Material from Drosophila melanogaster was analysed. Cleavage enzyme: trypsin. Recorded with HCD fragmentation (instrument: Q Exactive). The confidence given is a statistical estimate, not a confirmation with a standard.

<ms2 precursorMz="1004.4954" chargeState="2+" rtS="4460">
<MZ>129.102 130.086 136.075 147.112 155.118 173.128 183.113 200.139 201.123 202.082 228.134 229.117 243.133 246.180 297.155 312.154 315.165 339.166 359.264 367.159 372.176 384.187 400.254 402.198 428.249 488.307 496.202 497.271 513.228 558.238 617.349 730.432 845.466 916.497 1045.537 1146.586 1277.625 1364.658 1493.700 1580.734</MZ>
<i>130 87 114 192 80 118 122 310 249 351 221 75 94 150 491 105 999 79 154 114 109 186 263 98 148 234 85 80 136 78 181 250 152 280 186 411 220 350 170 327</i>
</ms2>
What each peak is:
y1 +K: 147.112
y2 +V: 246.180
y3 +L: 359.264
y4 +E: 488.307
y5 +E: 617.349
y6 +L: 730.432
y7 +D: 845.466
y8 +A: 916.497
y9 +E: 1045.537
y10 +T: 1146.586
y11 +M: 1277.625
y12 +S: 1364.658
y13 +E: 1493.700
y14 +S: 1580.734
b2 +IS: 201.123
b3 +N: 315.165
b4 +L: 428.249
y1-H2O: 129.102
y1-NH3: 130.086
b2-H2O: 183.113
b3-H2O: 297.155
b5-H2O: 497.271
a2: 173.128
a4: 400.254
int NL-CO: 200.139
int SN: 202.082
int NL: 228.134
int DL: 229.117
int LE: 243.133
int LEE: 372.176
int SNLS: 402.198
Suggested sequence: ISNLSESMTEADLEELVK (0.99)
Modifications: none | Calculated mass: 2006.9718 Da | Precursor error: +2.2 ppm | Cleavages seen: 16 of 17 | Protein match: Eukaryotic translation initiation factor 3 subunit G-1 (eIF3g1, Q9W4X7) | Residues: 192-209 | Taxon: Drosophila melanogaster | Neutral mass: 2006.976 Da | Order not shown by the fragments: I1-S2